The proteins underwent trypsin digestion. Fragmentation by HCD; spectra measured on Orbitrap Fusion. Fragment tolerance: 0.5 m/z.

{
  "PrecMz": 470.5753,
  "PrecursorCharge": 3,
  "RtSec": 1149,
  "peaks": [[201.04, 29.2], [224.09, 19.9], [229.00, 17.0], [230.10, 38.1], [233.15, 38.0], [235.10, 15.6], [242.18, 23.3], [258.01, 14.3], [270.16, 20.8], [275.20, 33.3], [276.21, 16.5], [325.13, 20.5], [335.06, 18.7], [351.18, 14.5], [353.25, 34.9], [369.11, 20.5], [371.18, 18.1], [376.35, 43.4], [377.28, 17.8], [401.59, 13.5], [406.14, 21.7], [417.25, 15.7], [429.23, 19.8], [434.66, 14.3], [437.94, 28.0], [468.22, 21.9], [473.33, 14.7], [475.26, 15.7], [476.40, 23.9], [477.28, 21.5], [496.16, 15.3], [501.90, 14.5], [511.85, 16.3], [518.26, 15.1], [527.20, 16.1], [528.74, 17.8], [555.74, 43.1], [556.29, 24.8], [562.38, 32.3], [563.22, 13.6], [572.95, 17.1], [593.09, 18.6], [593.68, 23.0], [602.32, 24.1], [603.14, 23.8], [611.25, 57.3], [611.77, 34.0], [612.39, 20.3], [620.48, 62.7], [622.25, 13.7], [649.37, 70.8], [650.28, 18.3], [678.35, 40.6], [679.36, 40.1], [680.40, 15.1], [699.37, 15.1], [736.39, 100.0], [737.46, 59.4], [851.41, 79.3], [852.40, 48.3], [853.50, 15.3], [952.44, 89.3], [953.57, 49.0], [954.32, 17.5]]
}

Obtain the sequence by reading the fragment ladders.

For the precursor at m/z 470.5753 in charge state 3+, the neutral mass is 1408.704 Da.

y ladder from the C-terminus, baseline water + proton = 19.018:
y2 275.20: +256.18 = tentatively K/Q + K/Q
y3 376.35: +101.15 = T
y4 475.26: +98.91 = V
y5 562.38: +87.12 = S
y6 649.37: +86.99 = S
y7 736.39: +87.02 = S
y8 851.41: +115.02 = D
y9 952.44: +101.03 = T
From the end of the y ladder to the whole peptide (MH+): 457.27 = an unresolved gap

Putting the steps together: [457.27]TDSSSVT[256.18]. This is not a full sequence.

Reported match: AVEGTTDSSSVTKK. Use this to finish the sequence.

The gap of 457.27 is AVEGT, calculated 457.217.
The gap of 256.18 is KK, calculated 256.190.
Whole peptide: calculated 1408.705 Da, measured 1408.704.

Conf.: 0.99
Labelled peaks:
| m/z | ion |
|---|---|
| 275.20 | y_2 |
| 376.35 | y_3 |
| 475.26 | y_4 |
| 527.20 | y_10^2 |
| 555.74 | y_11^2 |
| 562.38 | y_5 |
| 563.22 | y_5 isotope |
| 620.48 | y_12^2 |
| 649.37 | y_6 |
| 650.28 | y_6 isotope |
| 736.39 | y_7 |
| 737.46 | y_7 isotope |
| 851.41 | y_8 |
| 852.40 | y_8 isotope |
| 952.44 | y_9 |
| 953.57 | y_9 isotope |